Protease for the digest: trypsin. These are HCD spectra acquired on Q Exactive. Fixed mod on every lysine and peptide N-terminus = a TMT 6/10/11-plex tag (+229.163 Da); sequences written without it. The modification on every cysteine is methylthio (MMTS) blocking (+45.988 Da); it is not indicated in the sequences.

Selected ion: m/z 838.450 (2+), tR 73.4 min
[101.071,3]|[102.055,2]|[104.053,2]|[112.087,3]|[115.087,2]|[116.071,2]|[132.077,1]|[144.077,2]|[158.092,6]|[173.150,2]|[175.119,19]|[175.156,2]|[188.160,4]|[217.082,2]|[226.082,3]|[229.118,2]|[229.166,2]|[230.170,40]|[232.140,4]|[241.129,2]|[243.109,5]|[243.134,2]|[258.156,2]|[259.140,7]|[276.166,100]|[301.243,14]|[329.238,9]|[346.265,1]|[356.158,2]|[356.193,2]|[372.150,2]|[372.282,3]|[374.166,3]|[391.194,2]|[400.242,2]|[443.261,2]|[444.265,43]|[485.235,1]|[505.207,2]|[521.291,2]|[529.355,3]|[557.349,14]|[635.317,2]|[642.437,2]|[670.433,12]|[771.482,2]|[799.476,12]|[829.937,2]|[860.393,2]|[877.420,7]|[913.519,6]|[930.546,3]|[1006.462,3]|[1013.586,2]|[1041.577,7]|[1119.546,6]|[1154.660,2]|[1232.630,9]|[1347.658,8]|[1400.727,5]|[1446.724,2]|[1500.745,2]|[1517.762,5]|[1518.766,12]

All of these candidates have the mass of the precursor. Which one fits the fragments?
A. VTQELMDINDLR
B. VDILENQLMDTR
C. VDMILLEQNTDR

VDILENQLMDTR, option B. How many b and y ions match? 3 for A, 18 for B and 6 for C.

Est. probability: 0.99
Ion assignments:
ion	m/z
imm(Q)	101.071
imm(E)	102.055
imm(M)	104.053
imm(R-NH3)	112.087
y1-NH3	158.092
y1	175.119
int. DT	217.082
int. DI	229.118
tag ion	230.170
int. NQ	243.109
int. LE	243.134
y2-H2O	258.156
y2-NH3	259.140
y2	276.166
a1	301.243
b1	329.238
int. NQL	356.193
int. ENQ	372.150
y3-NH3	374.166
y3	391.194
b2	444.265
int. LENQ	485.235
y4-NH3	505.207
a3	529.355
b3	557.349
y5	635.317
a4	642.437
b4	670.433
a5	771.482
b5	799.476
precursor-NH3 2+	829.937
y7-NH3	860.393
y7	877.420
b6	913.519
y8	1006.462
a7	1013.586
b7	1041.577
y9	1119.546
b8	1154.660
y10	1232.630
y11	1347.658
b10	1400.727